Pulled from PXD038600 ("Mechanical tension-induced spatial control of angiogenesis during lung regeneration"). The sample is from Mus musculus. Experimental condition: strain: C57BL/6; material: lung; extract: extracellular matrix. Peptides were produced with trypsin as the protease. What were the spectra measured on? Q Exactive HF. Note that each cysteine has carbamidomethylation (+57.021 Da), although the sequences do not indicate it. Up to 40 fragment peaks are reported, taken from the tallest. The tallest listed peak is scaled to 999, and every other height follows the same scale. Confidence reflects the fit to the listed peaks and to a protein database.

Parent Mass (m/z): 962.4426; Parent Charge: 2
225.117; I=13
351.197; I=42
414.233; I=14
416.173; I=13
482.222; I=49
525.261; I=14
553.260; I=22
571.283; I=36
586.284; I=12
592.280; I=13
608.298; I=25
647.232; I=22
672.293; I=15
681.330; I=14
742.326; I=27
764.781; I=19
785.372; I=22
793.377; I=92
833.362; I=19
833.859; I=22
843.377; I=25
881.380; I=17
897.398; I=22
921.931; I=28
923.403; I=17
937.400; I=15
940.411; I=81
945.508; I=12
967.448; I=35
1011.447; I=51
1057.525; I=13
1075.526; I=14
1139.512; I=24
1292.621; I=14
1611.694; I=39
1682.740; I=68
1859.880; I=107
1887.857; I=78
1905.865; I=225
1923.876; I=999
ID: QLAEGASQQAM(ox)NAQEGFK [0.90]
Modified residues: oxidation on M11; Elemental formula: C79H126N24O30S; Calculated monoisotopic mass: 1922.8792 Da; Precursor mass error: -4.5 ppm; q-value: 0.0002; From protein: Laminin subunit beta-3 (Lamb3, Q61087)
Fragment annotation: {"351.197": "y3", "482.222": "b5-NH3", "553.260": "b6-NH3", "608.298": "y5", "785.372": "b8", "793.377": "y7", "833.362": "y16-NH3^2", "833.859": "y16-NH3^2+i", "940.411": "y8", "967.448": "b10-NH3", "1011.447": "y9", "1139.512": "y10", "1611.694": "y15", "1682.740": "y16", "1923.876": "prec"}